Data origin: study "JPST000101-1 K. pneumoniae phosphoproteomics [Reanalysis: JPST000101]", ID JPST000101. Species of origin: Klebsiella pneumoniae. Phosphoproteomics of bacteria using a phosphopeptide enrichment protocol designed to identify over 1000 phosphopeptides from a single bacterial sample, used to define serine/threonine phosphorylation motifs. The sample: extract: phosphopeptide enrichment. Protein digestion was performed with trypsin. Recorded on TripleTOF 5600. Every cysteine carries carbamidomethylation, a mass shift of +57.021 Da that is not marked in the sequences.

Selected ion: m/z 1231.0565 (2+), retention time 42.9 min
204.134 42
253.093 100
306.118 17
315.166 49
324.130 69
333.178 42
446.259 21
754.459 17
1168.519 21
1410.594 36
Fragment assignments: [(204.134, "y2"), (333.178, "y3"), (446.259, "y4"), (1168.519, "y11"), (1410.594, "y13"), (253.093, "b2"), (324.130, "b3"), (315.166, "y3-18"), (306.118, "b3-18")]
Best match: DHAPLM[+15.9949]QEINQSGGYNDEIEGK (very likely, 90%)
PTMs: oxidation on M6
Molecular formula: C102H157N29O40S
Precursor mass error: +4.9 ppm
Explained intensity: 96%
Cleavages seen: 7 of 21
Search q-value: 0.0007
Source protein: ATP synthase subunit alpha (atpA, A6TG38)
Protein positions: 478-499
Precursor neutral mass: 2460.098 Da